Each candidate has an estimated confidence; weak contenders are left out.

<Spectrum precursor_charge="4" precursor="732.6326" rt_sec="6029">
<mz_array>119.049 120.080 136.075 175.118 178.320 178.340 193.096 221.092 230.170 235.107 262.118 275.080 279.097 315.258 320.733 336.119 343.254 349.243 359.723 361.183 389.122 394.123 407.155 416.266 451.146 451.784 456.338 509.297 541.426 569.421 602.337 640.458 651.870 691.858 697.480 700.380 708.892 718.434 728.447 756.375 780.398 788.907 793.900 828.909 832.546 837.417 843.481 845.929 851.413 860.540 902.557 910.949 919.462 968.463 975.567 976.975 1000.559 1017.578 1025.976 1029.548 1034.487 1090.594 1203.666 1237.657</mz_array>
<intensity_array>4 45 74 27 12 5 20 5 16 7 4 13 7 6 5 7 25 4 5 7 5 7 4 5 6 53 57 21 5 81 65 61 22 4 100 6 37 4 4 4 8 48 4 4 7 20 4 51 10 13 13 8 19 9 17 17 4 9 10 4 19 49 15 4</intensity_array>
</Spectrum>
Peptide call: (+229.16)-LLLAGYDDFNC(+57.02)NVWDALK(+229.16)ADR
Certainty: 0.99
Modified residues: a TMT 6/10/11-plex tag on the N-terminus, carbamidomethylation on C11 and a TMT 6/10/11-plex tag on K18 | Error: -1.4 ppm | Matched intensity: 94% | Bond coverage: 19 of 20 | Precursor neutral mass: 2926.501 Da | Order not fixed by the main ion series: A19-D20
Ion assignments: 175.118 is y1 | 361.183 is y3 | 718.434 is y4 | 359.723 is y4(2+) | 416.266 is y5(2+) | 902.557 is y6 | 451.784 is y6(2+) | 1017.578 is y7 | 509.297 is y7(2+) | 1203.666 is y8 | 602.337 is y8(2+) | 651.870 is y9(2+) | 708.892 is y10(2+) | 788.907 is y11(2+) | 845.929 is y12(2+) | 919.462 is y13(2+) | 976.975 is y14(2+) | 1034.487 is y15(2+) | 343.254 is b1 | 456.338 is b2 | 569.421 is b3 | 640.458 is b4 | 697.480 is b5 | 860.540 is b6 | 975.567 is b7 | 1090.594 is b8 | 1237.657 is b9 | 1000.559 is y7-NH3 | 700.380 is y10-NH3(2+) | 780.398 is y11-NH3(2+) | 837.417 is y12-NH3(2+) | 910.949 is y13-NH3(2+) | 968.463 is y14-NH3(2+) | 1025.976 is y15-NH3(2+) | 315.258 is a1 | 541.426 is a3 | 832.546 is a6 | 193.096 is internal GY-CO | 221.092 is internal GY | 262.118 is internal FN | 275.080 is internal NC(+57.02) | 279.097 is internal YD | 336.119 is internal GYD | 389.122 is internal NC(+57.02)N | 394.123 is internal YDD | 407.155 is internal AGYD | 451.146 is internal GYDD | 120.080 is imm F | 136.075 is imm Y | 230.170 is intact tag

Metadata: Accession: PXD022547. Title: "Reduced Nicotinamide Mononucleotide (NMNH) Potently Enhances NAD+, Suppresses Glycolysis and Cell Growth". The sample under study is from Homo sapiens. Recorded for this sample: material: cultured cells. For digestion, trypsin was used. Spectra from Orbitrap Fusion Lumos, fragmentation method HCD.